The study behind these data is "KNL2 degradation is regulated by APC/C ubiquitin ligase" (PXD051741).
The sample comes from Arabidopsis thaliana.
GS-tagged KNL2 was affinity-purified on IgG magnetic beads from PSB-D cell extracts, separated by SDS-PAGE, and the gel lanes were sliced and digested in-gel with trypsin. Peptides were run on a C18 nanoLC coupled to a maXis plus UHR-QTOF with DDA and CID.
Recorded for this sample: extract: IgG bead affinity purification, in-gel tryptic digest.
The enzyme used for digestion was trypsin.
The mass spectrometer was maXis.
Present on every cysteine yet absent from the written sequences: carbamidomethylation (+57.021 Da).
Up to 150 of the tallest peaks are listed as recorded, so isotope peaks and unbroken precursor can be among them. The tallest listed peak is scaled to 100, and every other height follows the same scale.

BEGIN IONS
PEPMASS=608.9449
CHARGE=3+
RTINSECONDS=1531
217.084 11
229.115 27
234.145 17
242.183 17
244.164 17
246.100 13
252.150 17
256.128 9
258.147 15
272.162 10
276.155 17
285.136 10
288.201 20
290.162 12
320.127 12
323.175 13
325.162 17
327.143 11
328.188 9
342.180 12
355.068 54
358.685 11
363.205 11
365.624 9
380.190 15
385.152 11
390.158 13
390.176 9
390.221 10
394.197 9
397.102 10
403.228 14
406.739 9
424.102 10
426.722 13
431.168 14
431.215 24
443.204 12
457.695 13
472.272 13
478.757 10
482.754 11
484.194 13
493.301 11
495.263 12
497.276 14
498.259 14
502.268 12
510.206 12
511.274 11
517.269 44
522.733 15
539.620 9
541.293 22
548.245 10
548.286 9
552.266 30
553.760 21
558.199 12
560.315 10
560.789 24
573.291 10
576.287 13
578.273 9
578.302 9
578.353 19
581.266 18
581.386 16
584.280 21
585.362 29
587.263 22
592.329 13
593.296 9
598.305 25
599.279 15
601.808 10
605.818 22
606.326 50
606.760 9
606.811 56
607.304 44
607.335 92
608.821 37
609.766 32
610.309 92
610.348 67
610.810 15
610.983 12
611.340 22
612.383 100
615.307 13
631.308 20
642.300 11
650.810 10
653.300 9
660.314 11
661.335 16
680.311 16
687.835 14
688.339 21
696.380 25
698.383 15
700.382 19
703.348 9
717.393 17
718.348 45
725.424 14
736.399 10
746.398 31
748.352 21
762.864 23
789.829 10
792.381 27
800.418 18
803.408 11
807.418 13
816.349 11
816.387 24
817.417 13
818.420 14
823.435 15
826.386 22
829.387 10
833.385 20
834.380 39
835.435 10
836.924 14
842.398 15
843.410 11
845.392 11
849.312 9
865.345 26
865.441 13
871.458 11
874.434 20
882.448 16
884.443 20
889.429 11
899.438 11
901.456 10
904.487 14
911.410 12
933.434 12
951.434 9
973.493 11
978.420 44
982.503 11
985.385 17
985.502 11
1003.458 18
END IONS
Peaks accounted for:
288.201	y2 +IR
403.228	y3 +D
517.269	y4 +N
631.308	y5 +N
718.348	y6 +S
833.385	y7 +D
472.272	b4
585.362	b5 +L
816.349	y7-NH3
789.829	y13-NH3^2
Rank 1: KTELLCSCDSNNDIR 90%
PTMs: only the fixed ones; Precursor error: -0.7 ppm; Explained intensity: 8%; Backbone bonds with an ion: 8 of 14; Neutral mass: 1823.813 Da; Residues the ladder does not order: K1-L4, C6-C8, I14-R15